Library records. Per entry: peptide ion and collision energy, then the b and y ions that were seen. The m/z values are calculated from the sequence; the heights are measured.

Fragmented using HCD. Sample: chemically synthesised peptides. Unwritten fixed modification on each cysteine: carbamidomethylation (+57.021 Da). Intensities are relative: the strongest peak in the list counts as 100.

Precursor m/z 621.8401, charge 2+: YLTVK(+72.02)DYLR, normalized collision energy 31
175.119	36	y1+
277.155	29	b2+
288.203	6	y2+
378.202	8	b3+
383.708	1	y5++
433.243	1	y6++
451.266	18	y3+
478.242	1	b7++
483.766	7	y7++
566.293	23	y4+
766.409	53	y5+
865.478	26	y6+
955.477	1	b7+
966.525	100	y7+
1079.609	5	y8+

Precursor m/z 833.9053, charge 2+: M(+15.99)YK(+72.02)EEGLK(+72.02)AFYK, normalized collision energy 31
147.113	87	y1+
310.176	55	y2+
311.106	57	b2+
457.245	81	y3+
511.222	100	b3+
528.282	72	y4+
570.268	18	b8++
640.265	15	b4+
728.398	48	y5+
769.307	3	b5+
826.329	2	b6+
841.482	3	y6+
898.503	54	y7+
939.413	6	b7+
1027.546	57	y8+
1139.529	12	b8+
1156.589	43	y9+
1356.705	23	y10+
1357.634	2	b10+
1519.768	4	y11+

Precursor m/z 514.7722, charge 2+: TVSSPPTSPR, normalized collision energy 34
175.119	3	y1+
201.123	25	b2+
272.172	2	y2+
279.156	3	y5++
288.155	3	b3+
327.682	27	y6++
359.204	1	y3+
371.198	1	y7++
375.187	1	b4+
414.714	3	y8++
460.251	2	y4+
557.304	16	y5+
569.293	1	b6+
654.357	37	y6+
741.389	12	y7+
828.421	100	y8+
927.489	1	y9+